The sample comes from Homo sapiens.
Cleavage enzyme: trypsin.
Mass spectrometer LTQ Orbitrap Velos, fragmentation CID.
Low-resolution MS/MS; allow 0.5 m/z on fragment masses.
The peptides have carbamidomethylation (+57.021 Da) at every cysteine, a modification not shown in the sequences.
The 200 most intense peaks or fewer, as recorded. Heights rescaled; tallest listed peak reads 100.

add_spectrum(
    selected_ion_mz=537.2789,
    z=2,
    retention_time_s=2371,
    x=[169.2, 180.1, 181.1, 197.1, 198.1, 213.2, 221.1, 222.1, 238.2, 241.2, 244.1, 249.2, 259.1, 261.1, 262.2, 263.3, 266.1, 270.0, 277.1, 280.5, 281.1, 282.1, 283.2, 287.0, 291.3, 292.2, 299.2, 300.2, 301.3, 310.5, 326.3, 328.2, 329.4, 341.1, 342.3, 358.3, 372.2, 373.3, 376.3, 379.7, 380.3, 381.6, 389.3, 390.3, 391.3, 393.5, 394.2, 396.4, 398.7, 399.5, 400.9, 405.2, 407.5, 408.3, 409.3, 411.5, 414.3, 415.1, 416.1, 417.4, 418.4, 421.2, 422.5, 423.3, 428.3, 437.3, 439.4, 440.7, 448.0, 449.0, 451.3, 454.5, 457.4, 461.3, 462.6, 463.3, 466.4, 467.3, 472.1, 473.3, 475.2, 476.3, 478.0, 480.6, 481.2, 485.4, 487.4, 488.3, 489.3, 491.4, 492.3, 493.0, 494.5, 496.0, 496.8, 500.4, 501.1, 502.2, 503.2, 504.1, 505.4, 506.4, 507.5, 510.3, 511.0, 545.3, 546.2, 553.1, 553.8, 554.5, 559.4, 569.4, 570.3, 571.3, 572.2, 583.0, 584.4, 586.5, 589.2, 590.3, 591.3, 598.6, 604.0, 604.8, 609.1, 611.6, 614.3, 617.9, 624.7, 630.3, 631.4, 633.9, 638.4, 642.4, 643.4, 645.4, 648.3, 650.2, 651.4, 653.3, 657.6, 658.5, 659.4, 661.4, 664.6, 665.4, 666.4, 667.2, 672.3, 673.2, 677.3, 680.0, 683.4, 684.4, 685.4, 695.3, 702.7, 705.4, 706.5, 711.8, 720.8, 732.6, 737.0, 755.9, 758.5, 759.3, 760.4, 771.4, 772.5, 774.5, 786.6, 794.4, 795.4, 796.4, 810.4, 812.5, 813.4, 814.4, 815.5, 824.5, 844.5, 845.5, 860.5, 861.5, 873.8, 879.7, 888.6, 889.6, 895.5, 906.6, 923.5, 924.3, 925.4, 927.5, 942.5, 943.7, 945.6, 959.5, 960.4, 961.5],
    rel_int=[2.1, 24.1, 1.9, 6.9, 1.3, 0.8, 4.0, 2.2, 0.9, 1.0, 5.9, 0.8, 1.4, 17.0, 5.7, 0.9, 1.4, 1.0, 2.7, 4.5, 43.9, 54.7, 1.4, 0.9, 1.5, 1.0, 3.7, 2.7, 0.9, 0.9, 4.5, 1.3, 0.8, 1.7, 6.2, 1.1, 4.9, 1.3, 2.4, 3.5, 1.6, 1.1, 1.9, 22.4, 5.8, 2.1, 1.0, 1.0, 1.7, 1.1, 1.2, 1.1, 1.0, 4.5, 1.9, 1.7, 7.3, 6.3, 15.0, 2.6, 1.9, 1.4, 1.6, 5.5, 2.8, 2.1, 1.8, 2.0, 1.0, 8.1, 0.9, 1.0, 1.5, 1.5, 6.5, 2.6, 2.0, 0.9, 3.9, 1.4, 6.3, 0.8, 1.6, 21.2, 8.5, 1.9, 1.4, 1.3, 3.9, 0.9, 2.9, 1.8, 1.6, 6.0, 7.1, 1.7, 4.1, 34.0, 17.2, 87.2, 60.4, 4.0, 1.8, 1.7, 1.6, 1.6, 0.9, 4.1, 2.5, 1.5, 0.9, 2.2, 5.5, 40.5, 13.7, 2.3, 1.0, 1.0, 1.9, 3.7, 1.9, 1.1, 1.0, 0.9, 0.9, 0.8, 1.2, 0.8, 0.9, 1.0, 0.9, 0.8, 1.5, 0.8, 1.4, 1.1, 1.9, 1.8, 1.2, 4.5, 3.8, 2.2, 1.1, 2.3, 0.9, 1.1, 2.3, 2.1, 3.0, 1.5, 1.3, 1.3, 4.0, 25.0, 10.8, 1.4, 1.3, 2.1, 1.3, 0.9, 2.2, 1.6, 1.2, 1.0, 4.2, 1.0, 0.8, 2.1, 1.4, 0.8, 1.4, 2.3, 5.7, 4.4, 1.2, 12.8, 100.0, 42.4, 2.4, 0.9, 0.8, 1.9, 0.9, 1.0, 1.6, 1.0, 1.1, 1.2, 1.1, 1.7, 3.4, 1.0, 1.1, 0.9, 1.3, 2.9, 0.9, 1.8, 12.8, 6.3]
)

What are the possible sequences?
LM[+15.9949]EIYQEK[+4.0251]
How sure: 99%

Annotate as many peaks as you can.
813.4: y6+ | 814.4: y6+ 13C | 571.3: y4+ | 684.4: y5+ | 390.3: y3-H2O+ or b3+ | 480.6: y7++ | 261.1: b2+ | 572.2: y4+ 13C | 960.4: y7+ | 685.4: y5+ 13C | 475.2: a4+ | 961.5: y7+ 13C | 795.4: y6-H2O+ | 372.2: b3-H2O+ | 408.3: y3+ | 923.5: b7+ | 794.4: b6+ | 373.3: b3-H2O+ 13C | 924.3: b7+ 13C

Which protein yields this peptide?
Stalled ribosome sensor GCN1 (GCN1, Q92616), residues 1201 to 1208.